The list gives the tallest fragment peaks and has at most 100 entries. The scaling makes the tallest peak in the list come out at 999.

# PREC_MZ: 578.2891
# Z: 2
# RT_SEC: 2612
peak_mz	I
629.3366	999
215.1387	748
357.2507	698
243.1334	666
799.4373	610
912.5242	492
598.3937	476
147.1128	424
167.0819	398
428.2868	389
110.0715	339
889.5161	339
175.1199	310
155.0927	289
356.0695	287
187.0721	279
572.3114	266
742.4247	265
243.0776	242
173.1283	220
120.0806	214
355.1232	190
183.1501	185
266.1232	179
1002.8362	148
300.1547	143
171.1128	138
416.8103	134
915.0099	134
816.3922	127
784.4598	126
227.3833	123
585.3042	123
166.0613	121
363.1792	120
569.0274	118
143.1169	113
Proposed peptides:
  [Gln->pyro-Glu]-QMEGEGIAPIK (confidence 99%)
Modifications: cyclisation to pyroglutamate on the N-terminus | Chemical formula: C50H82N12O17S | Calculated mass: 1154.5642 Da | Matched intensity: 22% | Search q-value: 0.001 | Source protein: Golgin subfamily B member 1 (GOLGB1, Q14789) | Residues: 600-610 | Observed mass: 1154.564 Da
Identified fragments: 357.2507 [y3] | 598.3937 [y6] | 147.1128 [y1] | 428.2868 [y4] | 243.0776 [b2] | 300.1547 [int. EGI] | 784.4598 [y8]

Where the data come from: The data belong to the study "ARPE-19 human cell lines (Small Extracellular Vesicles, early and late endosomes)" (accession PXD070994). The specimen is from Homo sapiens. Protein cleavage by trypsin. Note that the instrument was Q Exactive HF.